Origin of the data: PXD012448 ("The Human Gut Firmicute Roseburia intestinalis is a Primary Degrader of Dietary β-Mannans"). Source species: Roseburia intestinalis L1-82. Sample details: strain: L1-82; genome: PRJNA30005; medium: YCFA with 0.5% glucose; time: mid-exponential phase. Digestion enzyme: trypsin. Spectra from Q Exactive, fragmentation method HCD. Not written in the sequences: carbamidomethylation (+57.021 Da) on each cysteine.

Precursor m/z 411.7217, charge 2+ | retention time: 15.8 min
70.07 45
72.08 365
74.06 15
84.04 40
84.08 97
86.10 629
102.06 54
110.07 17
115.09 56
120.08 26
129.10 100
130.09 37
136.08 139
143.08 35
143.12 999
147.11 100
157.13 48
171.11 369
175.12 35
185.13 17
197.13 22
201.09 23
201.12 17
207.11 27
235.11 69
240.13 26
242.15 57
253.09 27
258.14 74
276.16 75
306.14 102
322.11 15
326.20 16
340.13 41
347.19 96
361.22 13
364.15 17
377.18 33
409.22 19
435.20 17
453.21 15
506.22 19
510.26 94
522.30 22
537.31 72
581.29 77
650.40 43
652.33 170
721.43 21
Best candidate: GLAAYAEK
Probability correct: 0.99
Modifications: none; Chemical formula: C37H59N9O12; Error: +0.6 ppm; Protein match: Gluconate 5-dehydrogenase (gno, C7G7L0); Species: Roseburia intestinalis; Measured neutral mass: 821.429 Da; Residues whose order the peaks leave open: G1-L2
Matched peaks: y(1) = 147.11, y(2) = 276.16, y(3) = 347.19, y(4) = 510.26, y(5) = 581.29, y(6) = 652.33, b(2) = 171.11, b(3) = 242.15, y(1)-H2O = 129.10, y(1)-NH3 = 130.09, y(2)-H2O = 258.14, a(2) = 143.12, int. AA-CO = 115.09, int. AA = 143.08, int. LA-CO = 157.13, int. LA = 185.13, int. AE = 201.09, int. AY-CO = 207.11, int. AY = 235.11, int. AAY = 306.14, int. YAE = 364.15, int. AAYA = 377.18, imm. E-H2O = 84.04, imm. K-NH3 = 84.08, imm. L/I = 86.10, imm. E = 102.06, imm. Y = 136.08